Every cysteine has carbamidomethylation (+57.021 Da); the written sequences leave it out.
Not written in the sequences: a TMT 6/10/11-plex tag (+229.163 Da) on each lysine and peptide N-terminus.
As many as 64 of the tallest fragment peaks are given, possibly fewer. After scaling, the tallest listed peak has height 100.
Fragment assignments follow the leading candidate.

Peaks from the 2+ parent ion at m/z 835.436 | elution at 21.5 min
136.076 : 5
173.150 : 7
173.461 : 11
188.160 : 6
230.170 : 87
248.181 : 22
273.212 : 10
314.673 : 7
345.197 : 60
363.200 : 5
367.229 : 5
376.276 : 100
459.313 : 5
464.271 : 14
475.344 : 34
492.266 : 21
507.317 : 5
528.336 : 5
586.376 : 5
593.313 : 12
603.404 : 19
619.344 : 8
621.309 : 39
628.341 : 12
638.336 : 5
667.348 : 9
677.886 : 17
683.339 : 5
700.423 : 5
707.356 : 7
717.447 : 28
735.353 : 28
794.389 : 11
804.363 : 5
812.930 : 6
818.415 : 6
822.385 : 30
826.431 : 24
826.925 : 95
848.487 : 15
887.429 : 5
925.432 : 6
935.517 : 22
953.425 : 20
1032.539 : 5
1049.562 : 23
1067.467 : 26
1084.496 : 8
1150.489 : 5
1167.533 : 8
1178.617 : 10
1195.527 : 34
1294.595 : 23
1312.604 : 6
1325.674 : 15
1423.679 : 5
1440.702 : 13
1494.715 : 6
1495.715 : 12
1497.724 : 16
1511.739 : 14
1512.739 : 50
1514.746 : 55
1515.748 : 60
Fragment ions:
y1	376.276
y2	475.344
y3	603.404
y4	717.447
y5	848.487
y6	935.517
y7	1049.562
y9	1325.674
b1	345.197
b2	492.266
b3	621.309
b4	735.353
b5	822.385
b6	953.425
b7	1067.467
b8	1195.527
b9	1294.595
y3-17	586.376
y4-17	700.423
y7-17	1032.539
a2	464.271
a3	593.313
a4	707.356
a5	794.389
a6	925.432
a8	1167.533
precursor-18(2+)	826.431
precursor-17(2+)	826.925
tag ion	230.170
Interpretation: DFENSMNQVK, 0.99
Modified residues: only the fixed ones
Intensity explained: 66%
Cleavages seen: 9 of 9
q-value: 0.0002
Source protein: Enoyl-CoA delta isomerase 2 (ECI2, O75521)
Organism: Homo sapiens
Measured neutral mass: 1668.857 Da
Order not shown by the fragments: none

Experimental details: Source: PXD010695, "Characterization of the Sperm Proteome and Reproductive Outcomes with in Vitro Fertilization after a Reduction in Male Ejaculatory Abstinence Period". The sample was prepared from Homo sapiens. The sample: material: sperm from semen; clinical group: normal. The digesting enzyme was trypsin. Which instrument and fragmentation? Orbitrap Fusion and HCD.